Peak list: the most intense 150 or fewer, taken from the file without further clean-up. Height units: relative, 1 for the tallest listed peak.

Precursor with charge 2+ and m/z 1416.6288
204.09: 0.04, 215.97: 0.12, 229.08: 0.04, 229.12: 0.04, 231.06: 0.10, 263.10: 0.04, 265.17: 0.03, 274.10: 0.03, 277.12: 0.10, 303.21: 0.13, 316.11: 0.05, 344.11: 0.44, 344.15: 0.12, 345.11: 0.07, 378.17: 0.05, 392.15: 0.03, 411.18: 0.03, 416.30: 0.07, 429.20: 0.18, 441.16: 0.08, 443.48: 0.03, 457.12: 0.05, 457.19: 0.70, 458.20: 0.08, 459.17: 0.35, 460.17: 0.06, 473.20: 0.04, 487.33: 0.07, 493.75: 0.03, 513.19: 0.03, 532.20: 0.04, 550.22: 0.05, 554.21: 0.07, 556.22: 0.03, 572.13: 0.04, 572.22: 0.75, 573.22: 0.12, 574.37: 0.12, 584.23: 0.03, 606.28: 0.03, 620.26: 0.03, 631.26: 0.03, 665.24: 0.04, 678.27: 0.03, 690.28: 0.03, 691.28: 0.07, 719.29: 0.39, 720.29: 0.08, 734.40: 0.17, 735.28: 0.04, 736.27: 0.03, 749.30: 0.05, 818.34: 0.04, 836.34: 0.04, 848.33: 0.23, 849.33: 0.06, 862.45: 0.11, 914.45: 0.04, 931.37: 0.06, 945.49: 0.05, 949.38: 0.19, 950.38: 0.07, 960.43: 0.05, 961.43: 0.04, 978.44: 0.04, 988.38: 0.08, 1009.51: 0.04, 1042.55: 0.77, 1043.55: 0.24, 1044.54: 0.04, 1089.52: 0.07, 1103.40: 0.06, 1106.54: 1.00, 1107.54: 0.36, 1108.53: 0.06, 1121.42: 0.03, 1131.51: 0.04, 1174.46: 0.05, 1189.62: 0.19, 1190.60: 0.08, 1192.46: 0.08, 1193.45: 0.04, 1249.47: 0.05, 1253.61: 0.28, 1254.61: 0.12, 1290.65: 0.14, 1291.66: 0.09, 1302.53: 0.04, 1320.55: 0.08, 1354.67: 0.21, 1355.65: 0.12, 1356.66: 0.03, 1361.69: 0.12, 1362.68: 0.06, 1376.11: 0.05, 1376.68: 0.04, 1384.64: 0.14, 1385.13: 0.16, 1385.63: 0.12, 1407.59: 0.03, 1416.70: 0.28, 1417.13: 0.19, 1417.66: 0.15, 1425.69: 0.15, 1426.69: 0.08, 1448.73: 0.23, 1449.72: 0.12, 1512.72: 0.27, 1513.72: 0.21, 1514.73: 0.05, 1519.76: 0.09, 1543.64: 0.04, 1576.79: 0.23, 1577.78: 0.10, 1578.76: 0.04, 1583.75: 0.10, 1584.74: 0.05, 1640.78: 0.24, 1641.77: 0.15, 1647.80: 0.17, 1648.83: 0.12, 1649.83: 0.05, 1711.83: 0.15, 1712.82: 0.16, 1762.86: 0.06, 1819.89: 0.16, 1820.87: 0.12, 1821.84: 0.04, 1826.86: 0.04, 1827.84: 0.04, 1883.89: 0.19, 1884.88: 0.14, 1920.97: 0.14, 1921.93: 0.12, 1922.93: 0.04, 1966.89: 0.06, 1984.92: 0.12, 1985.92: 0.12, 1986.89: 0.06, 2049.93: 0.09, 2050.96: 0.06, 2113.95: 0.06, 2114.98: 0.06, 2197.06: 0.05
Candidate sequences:
1) [Acetyl]-ADDLDFETGDAGASATFPM[Oxidation]QC[Carbamidomethyl]SALRK (99%)
PTMs: acetylation on the N-terminus, oxidation on M19 and carbamidomethylation on C21; Elemental formula: C118H182N32O45S2; Calculated monoisotopic mass: 2831.2378 Da; Explained intensity: 71%; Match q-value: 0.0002; Measured neutral mass: 2831.243 Da
Fragment assignments:
229.08: b2
229.12: int. DL
231.06: int. DD
263.10: int. DF
274.10: int. TGD
277.12: int. FE
303.21: y2
316.11: a3
344.11: b3
344.15: int. DDL
345.11: b3 13C
378.17: int. FET
392.15: int. DFE
416.30: y3
429.20: a4
457.19: b4
458.20: b4 13C
459.17: int. DDLD
460.17: int. DDLD 13C
487.33: y4
554.21: b5-H2O
572.22: b5
573.22: b5 13C
574.37: y5
719.29: b6
720.29: b6 13C
734.40: y6
848.33: b7
849.33: b7 13C
862.45: y7
931.37: b8-H2O
945.49: y8-CH4SO
949.38: b8
950.38: b8 13C
988.38: b9-H2O
1042.55: y9-CH4SO
1043.55: y9-CH4SO 13C
1044.54: y9-CH4SO 13C2
1089.52: y9-NH3
1103.40: b10-H2O
1106.54: y9
1107.54: y9 13C
1121.42: b10
1174.46: b11-H2O
1192.46: b11
1193.45: b11 13C
1249.47: b12
1253.61: y10
1254.61: y10 13C
1302.53: b13-H2O
1354.67: y11
1361.69: y12-CH4SO
1425.69: y12
1426.69: y12 13C
1448.73: y13-CH4SO
1449.72: y13-CH4SO 13C
1512.72: y13
1513.72: y13 13C
1514.73: y13 13C2
1519.76: y14-CH4SO
1576.79: y15-CH4SO
1577.78: y15-CH4SO 13C
1583.75: y14
1640.78: y15
1641.77: y15 13C
1711.83: y16
1712.82: y16 13C
1826.86: y17
1883.89: y18
1884.88: y18 13C
1966.89: y19-H2O
1984.92: y19
1985.92: y19 13C
2113.95: y20

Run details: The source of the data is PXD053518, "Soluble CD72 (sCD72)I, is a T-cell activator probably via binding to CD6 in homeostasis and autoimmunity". The sample was sourced from Homo sapiens. The study looks for the receptor of soluble CD72 on activated human CD4+ T cells. V5-tagged sCD72 was cross-linked to activated CD4+ T cells from healthy donors, pulled down with anti-V5 beads, and compared with a control pull-down by in-gel digestion and LC-MS/MS. Conditions of this sample: material: activated CD4+ T cells; clinical group: healthy; extract: anti-V5 immunoprecipitation, in-gel tryptic digest. Protease: trypsin. Instrument used: Q Exactive HF. Fragmentation used: HCD.